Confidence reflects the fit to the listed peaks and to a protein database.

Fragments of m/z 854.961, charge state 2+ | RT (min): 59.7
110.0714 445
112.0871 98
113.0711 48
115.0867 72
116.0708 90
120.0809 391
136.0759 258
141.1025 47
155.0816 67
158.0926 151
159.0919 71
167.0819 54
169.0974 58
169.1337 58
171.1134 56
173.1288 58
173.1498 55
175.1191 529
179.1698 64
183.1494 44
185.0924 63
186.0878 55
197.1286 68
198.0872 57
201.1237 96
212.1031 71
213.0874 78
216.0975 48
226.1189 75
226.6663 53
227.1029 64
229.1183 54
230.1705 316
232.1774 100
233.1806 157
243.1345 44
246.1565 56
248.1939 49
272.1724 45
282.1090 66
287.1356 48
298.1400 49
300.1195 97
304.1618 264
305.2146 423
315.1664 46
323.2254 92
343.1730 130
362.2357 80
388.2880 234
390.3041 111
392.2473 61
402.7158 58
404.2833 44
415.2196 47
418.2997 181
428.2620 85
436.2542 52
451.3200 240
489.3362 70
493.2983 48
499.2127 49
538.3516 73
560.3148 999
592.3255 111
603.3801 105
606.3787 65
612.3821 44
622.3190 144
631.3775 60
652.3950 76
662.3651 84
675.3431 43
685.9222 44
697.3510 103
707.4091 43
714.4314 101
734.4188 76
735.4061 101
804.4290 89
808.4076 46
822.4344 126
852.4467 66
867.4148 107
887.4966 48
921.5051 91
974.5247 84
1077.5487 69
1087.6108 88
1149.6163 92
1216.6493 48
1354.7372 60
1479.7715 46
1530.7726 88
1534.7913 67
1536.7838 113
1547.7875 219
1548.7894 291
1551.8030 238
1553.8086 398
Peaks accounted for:
175.1191: y1 +R
246.1565: y2 +A
560.3148: y5 +SLN
675.3431: y6 +D
887.4966: y8 +VL
974.5247: y9 +S
1087.6108: y10 +L
1216.6493: y11 +E
362.2357: b1 +[TMTpro]-G
622.3190: b3 +ME
735.4061: b4 +L
822.4344: b5 +S
921.5051: b6 +V
1149.6163: b8 +LD
158.0926: y1-17
343.1730: y3-17
804.4290: b5-18
707.4091: a4
315.1664: int SLN
415.2196: int SVLD
112.0871: immonium R-17
305.2146: intact tag
Matches: {"[TMTpro]-GMELSVLDSLNAR": 0.99}
Chemical formula: C66[13C]7H126N18[15N]2O24S
Monoisotopic mass: 1707.9150 Da
Matched intensity: 31%
Bond coverage: 10 of 12
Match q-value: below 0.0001
Protein's organism: Homo sapiens
Observed mass: 1707.907 Da

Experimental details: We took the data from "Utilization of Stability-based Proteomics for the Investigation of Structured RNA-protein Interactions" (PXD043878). Species: Homo sapiens. The sample: strain: LNCaP; material: nuclear lysate. enzyme=trypsin. Precursors were fragmented using HCD; instrument: Orbitrap Exploris 480.